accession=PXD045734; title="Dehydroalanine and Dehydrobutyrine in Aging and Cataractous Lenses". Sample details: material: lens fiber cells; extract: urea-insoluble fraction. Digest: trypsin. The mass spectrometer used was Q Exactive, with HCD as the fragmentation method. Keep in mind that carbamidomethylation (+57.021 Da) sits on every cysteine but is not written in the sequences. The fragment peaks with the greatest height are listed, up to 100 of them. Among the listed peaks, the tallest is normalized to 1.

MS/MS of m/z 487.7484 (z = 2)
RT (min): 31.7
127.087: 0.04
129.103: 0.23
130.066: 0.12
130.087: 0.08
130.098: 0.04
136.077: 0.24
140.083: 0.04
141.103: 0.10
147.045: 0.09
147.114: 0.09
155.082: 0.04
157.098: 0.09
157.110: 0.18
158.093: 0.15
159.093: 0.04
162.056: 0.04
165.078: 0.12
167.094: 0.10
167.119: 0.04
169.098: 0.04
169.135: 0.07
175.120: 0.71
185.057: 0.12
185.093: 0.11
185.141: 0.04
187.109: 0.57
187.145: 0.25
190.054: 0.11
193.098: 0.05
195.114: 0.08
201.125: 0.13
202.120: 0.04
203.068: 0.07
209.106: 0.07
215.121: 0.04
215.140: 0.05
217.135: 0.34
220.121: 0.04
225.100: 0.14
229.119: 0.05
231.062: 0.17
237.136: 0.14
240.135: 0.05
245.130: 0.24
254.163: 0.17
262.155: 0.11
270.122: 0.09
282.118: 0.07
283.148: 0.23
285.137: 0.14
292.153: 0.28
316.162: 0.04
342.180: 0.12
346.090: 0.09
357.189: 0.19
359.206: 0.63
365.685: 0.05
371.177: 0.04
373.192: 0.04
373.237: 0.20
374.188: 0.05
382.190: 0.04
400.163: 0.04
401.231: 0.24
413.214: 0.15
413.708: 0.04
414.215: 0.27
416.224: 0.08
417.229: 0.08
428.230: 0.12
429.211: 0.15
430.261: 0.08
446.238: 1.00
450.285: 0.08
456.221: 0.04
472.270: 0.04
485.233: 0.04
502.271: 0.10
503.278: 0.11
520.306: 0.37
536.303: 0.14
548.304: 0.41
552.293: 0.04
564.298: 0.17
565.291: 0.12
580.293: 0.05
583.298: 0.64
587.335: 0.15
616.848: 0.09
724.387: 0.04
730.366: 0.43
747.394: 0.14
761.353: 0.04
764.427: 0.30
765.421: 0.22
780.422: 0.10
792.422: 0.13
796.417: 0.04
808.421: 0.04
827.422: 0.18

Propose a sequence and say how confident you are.
FPFHSPSR
Match probability: 99%

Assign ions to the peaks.
157.110 is y1-H2O, 158.093 is y1-NH3, 175.120 is y1, 217.135 is a2, 245.130 is b2, 262.155 is y2, 283.148 is y5-H2O++, 292.153 is y5++, 342.180 is y3-NH3, 359.206 is y3, 365.685 is y6++, 374.188 is b3-H2O, 382.190 is internal PFH, 414.215 is y7++, 428.230 is y4-H2O, 429.211 is y4-NH3, 446.238 is y4, 565.291 is y5-H2O, 583.298 is y5, 730.366 is y6, 827.422 is y7

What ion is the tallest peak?
It is y4 at m/z 446.238: the last 4 residues (SPSR), charge 1+.